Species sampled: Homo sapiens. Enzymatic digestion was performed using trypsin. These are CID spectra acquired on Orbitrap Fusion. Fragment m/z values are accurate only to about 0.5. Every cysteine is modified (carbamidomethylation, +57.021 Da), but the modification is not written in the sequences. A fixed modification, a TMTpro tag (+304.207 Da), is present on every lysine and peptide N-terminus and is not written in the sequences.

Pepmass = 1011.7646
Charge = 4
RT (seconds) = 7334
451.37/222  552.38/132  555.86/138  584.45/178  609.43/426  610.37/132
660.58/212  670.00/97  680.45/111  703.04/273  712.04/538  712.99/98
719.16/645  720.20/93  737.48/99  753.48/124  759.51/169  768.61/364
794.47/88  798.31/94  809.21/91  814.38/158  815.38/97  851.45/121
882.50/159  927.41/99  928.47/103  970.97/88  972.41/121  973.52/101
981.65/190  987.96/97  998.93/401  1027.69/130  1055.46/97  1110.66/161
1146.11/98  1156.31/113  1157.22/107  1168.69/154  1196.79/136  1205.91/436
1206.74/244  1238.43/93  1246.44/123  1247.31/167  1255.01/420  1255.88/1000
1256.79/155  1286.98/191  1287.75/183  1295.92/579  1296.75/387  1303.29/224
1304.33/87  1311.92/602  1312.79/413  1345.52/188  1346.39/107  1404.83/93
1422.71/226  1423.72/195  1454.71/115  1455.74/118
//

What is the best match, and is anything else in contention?
TM(+15.99)TVEVEGSTVNDQQLEEVVLPSEEEGGGAGTK - 0.99

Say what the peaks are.
y1+	451.37
y2+	552.38
y3+	609.43
y4+	680.45
y5+	737.48
y6+	794.47
y7+	851.45
y12+	1422.71
y12++	712.04
y13++	768.61
y22++	1295.92
y23++	1345.52
b4+	753.48
b5+	882.50
b6+	981.65
b7+	1110.66
b11+	1454.71
b18++	1156.31
b19++	1205.91
b20++	1255.01
b21++	1311.92
b19-H2O++	1196.79
y3+ isotope	610.37
y12+ isotope	1423.72
b11+ isotope	1455.74

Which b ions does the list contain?
b4, b5, b6, b7, b11, b18, b19, b20 and b21.

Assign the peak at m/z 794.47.
That's y6+ at m/z 794.47, in other words the last 6 residues (GGAGTK), charge 1+.

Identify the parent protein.
A-kinase anchor protein 12 (AKAP12, Q02952), residues 1641 to 1673.